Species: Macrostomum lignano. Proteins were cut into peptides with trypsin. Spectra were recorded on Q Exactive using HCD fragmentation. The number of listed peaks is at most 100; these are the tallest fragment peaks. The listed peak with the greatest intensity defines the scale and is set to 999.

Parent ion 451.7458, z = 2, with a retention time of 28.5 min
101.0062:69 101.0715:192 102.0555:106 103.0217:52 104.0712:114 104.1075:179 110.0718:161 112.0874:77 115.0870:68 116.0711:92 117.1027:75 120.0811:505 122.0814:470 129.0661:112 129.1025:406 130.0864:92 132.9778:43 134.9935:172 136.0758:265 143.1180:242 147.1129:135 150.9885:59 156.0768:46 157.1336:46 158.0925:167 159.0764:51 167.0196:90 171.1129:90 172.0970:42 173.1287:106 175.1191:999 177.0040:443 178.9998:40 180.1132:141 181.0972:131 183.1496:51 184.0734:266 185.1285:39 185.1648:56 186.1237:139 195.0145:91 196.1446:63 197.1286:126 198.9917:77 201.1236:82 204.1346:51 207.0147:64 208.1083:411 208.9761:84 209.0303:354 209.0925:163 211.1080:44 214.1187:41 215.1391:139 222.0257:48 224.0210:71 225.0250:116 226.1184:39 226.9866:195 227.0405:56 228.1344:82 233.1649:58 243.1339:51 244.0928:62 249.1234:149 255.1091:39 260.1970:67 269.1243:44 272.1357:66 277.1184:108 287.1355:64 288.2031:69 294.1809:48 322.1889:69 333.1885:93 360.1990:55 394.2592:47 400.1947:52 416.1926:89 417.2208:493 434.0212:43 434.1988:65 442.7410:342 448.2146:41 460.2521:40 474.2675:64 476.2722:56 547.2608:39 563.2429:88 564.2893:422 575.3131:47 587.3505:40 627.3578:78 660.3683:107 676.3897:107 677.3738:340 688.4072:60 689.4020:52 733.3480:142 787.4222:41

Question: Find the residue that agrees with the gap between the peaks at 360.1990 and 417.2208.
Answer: Gap of 57.0218 observed, consistent with residue mass 57.0215 for glycine (G).

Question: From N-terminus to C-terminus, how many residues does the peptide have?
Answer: A total of 8 residues.

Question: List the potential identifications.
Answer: QPIFGANR
Probability: 0.99

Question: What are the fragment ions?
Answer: 101.0715: a1 | 112.0874: imm(R-NH3) | 120.0811: imm(F) | 158.0925: y1-NH3 | 175.1191: y1 | 208.1083: b2-H2O | 209.0925: b2-NH3 | 226.1184: b2 | 272.1357: y2-NH3 | 360.1990: y3 | 400.1947: y4-NH3 | 417.2208: y4 | 442.7410: p-H2O(2+) | 547.2608: y5-NH3 | 564.2893: y5 | 677.3738: y6

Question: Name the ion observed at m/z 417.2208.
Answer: Ion: y4. m/z: 417.2208. Corresponds to the last 4 residues (GANR), charge 1+.

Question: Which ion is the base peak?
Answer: Ion: y1. m/z: 175.1191. Corresponds to the last residue (R), charge 1+.

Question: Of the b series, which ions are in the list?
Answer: b2.